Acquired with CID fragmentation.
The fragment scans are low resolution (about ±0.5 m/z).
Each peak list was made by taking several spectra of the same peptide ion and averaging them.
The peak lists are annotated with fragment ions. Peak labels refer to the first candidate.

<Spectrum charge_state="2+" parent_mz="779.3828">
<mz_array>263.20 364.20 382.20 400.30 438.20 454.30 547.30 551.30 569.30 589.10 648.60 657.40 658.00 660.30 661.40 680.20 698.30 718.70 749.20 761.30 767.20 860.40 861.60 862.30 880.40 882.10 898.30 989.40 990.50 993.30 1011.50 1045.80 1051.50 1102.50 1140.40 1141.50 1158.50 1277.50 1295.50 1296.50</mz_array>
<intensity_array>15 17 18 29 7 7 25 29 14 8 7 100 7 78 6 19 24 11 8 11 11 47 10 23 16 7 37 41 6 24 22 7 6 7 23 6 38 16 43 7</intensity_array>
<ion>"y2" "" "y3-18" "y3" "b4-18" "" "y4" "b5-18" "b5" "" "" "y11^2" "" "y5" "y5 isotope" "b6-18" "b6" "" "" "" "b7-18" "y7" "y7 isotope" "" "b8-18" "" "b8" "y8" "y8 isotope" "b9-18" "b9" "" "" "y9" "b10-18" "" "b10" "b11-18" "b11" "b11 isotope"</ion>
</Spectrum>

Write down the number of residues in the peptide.
It has 13 residues.

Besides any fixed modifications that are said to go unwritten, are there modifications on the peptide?
None to report.

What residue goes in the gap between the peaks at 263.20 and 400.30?
gap=137.10; residue=histidine (H); residue mass=137.06

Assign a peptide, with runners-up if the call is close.
EDPNLESILFHPF
Certainty: 0.99

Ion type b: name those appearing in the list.
b5, b6, b8, b9, b10 and b11.